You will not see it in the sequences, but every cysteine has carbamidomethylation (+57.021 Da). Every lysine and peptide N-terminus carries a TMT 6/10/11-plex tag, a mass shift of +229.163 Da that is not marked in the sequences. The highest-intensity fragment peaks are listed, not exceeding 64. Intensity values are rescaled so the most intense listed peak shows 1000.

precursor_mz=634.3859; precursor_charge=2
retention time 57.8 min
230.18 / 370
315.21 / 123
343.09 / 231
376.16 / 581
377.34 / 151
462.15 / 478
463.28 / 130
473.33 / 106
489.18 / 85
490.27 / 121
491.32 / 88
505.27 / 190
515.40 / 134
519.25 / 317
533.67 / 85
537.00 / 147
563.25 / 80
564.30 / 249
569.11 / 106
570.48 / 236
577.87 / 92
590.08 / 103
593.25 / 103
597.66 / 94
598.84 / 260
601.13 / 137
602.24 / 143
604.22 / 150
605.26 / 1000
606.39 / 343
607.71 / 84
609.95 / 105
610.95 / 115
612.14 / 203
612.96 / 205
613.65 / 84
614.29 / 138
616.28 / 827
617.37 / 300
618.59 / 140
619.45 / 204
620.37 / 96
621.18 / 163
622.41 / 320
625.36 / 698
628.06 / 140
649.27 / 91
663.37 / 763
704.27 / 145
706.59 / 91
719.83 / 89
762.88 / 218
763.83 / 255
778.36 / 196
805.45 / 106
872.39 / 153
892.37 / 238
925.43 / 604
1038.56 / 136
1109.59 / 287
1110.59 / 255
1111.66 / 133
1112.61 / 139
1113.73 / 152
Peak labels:
376.16  y1 +K
564.30  y3 +TS
663.37  y4 +V
778.36  y5 +D
925.43  y6 +F
343.09  b1 +I
490.27  b2 +F
605.26  b3 +D
704.27  b4 +V
805.45  b5 +T
892.37  b6 +S
315.21  a1
462.15  a2
625.36  parent-H2O++
377.34  y1 13C
606.39  b3 13C
Rank 1: IFDVTSK
Confidence: very high
Mods: only the fixed ones
Chemical formula: C53[13C]8H100N10[15N]2O16
Monoisotopic mass: 1266.7589 Da
Precursor mass error: -1.3 ppm
Share of listed intensity explained: 42%
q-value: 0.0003
Order not shown by the fragments: none

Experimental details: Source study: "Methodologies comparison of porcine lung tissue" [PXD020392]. Derived from Sus scrofa domesticus. Conditions of this sample: material: lung tissue; tmt mix: control and hydrogen sulfide inhalation lung samples; fraction: fraction 4. The protein sample was treated with trypsin for digestion. Instrument: Orbitrap Fusion Lumos (fragmentation by CID). Low-resolution MS/MS; allow 0.5 m/z on fragment masses.